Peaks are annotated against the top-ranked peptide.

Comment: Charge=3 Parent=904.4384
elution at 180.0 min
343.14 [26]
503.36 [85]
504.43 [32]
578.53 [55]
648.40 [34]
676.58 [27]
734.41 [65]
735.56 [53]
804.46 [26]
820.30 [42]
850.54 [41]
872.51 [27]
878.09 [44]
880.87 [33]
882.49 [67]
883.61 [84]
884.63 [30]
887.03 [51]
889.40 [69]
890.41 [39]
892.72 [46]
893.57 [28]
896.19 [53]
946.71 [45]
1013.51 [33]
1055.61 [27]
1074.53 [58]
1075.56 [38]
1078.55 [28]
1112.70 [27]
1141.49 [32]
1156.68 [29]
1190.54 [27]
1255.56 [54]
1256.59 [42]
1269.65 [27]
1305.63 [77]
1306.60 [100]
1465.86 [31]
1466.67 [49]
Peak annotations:
* 648.40 = y5
* 1141.49 = y9
* 1255.56 = y10 +N
* 946.71 = y16++
* 343.14 = b1 +(tmt)-L
* 820.30 = b5
* 850.54 = b13++
* 1112.70 = b17++
* 1256.59 = y10 isotope
Match: (tmt)-LSS(fo)C(cam)DSFTSTINELNHC(cam)LSLR
Reliability: 0.20
Close rivals: (tmt)-LS(fo)SC(cam)DSFTSTINELNHC(cam)LSLR (confidence 0.20); other (confidence 0.60)

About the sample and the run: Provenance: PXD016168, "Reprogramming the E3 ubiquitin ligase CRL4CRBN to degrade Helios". The sample under study is from Homo sapiens. Urea lysis, reduction/alkylation, methanol/chloroform precipitation, LysC/trypsin digestion, TMT 11-plex labelling, high-pH reversed-phase fractionation into 24 pooled fractions; nanoLC 190 min gradient on Orbitrap Fusion Lumos. Conditions of this sample: run type: fraction series; strain: Jurkat; material: cells; health: T-cell acute lymphoblastic leukemia cell line; time: 4 hours; tmt channels: vehicle (DMSO) x3, ALV1 1 µM, ALV2 1 µM; fraction: 2. The digesting enzyme was trypsin. Acquisition details: instrument Orbitrap Fusion Lumos, fragmentation CID. Low-resolution MS/MS; allow 0.5 m/z on fragment masses.